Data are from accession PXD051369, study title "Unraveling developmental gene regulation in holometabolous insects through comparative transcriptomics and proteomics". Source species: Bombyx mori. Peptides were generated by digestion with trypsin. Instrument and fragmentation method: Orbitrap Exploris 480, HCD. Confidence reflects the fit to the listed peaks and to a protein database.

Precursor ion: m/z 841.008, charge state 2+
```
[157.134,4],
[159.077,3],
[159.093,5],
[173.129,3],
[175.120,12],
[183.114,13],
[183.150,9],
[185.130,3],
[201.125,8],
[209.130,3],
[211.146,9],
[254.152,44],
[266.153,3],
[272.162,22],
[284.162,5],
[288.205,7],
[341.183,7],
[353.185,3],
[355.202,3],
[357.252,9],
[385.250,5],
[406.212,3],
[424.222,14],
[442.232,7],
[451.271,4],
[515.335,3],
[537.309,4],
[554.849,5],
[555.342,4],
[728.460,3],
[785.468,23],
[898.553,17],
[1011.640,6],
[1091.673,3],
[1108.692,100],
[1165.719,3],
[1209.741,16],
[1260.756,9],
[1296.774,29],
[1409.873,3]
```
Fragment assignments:
175.120  y1 +R
288.205  y2 +L
515.335  y4 +NI
785.468  y7 +GNV
898.553  y8 +L
1011.640  y9 +I
1108.692  y10 +P
554.849  y10(2+)
1209.741  y11 +T
1296.774  y12 +S
201.125  b2 +LS
272.162  b3 +A
385.250  b4 +L
1091.673  y10-17
183.114  b2-18
254.152  b3-18
173.129  a2
357.252  a4
157.134  int. AL-28
159.077  int. SA
183.150  int. PI-28
185.130  int. AL
211.146  int. PI
Top hit: LSALSTPILGNVNILR
How sure: 99%
Elemental formula: C75H133N21O22; Monoisotopic mass: 1679.9934 Da; Share of listed intensity explained: 81%; Backbone bonds with an ion: 11 of 15; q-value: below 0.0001; Protein match: AIMP2 thioredoxin-like domain-containing protein (101741291, A0A8R2APK7); Protein positions: 182-197; Measured neutral mass: 1680.001 Da